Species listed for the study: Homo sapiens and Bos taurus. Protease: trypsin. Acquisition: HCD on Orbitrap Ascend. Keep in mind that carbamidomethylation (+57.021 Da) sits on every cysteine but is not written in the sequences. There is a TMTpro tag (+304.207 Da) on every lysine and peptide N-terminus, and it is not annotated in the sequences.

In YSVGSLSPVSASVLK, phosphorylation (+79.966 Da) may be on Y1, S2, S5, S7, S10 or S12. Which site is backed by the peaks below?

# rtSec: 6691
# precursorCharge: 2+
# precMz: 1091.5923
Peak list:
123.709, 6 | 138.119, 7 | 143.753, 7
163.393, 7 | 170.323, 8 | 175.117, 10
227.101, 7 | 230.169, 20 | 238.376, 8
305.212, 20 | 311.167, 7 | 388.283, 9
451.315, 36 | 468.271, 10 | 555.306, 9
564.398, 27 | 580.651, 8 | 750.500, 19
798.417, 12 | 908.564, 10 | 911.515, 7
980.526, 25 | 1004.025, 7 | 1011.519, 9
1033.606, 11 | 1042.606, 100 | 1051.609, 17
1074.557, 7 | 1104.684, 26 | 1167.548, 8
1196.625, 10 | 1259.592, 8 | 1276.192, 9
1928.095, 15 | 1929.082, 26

S7 carries the modification: YSVGSLS(ph)PVSASVLK. A modification at S7 accounts for b5 at 798.417 and b6 at 911.515, whereas one at S5 does not. Modification at S7 explains y6 at 908.564 and y8 at 1104.684; modification at S10 does not. Judged by b2 at 555.306, b5 at 798.417 and b6 at 911.515, the fit is to S7 and not to S2.

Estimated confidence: 99%
Interpreted peaks: 451.315 y1, 564.398 y2, 750.500 y4, 908.564 y6, 1104.684 y8, 468.271 b1, 555.306 b2, 798.417 b5, 911.515 b6, 980.526 b7-H3PO4, 1042.606 p-H3PO4^2, 305.212 cleaved tag